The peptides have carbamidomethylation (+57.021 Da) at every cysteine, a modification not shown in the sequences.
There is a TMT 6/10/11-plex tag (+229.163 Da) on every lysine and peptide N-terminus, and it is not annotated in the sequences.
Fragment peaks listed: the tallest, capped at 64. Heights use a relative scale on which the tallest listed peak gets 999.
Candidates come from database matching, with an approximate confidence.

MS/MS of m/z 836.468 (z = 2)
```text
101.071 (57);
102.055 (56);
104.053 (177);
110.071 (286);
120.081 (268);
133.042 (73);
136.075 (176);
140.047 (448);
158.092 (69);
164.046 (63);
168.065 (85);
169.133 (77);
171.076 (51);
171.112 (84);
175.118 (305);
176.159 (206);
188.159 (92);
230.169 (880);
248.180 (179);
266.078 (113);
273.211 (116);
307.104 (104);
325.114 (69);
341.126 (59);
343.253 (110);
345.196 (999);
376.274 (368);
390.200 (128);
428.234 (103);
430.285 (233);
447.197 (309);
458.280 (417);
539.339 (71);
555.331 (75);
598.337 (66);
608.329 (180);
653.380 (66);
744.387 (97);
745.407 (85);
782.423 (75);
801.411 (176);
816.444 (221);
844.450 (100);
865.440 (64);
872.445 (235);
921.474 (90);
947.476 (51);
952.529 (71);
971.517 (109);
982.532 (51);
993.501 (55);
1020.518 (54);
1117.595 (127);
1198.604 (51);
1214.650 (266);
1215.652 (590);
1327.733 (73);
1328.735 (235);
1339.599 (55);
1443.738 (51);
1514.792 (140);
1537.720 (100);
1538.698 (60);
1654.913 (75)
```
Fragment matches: b1+ 345.196, tag ion 230.169, b2+ 458.280, y3-NH3+ 447.197, y1+ 175.118, y11+ 1214.650, a2+ 430.285, y10+ 1117.595, y8+ 921.474, b3+ 555.331, y12+ 1327.733, y1-NH3+ 158.092, b8+ 982.532
Match: DLPPVSGSIIW[+31.9898]AR
Match probability: 0.85
Close rivals: none close
Mods: dioxidation on W11; Formula: C73[13C]4H123N18[15N]O22; Bonds covered: 6 of 12; Protein: Dynein heavy chain, cytoplasmic (NEMVEDRAFT_v1g241316, A7RXA1); Residues: 646-658; Taxon: Nematostella vectensis; Neutral mass: 1670.921 Da; Residues the ladder does not order: P4-V5, S6-S8, I9-A12

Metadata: Organism: Nematostella vectensis. Proteins were proteolysed with trypsin. Source instrument: Q Exactive.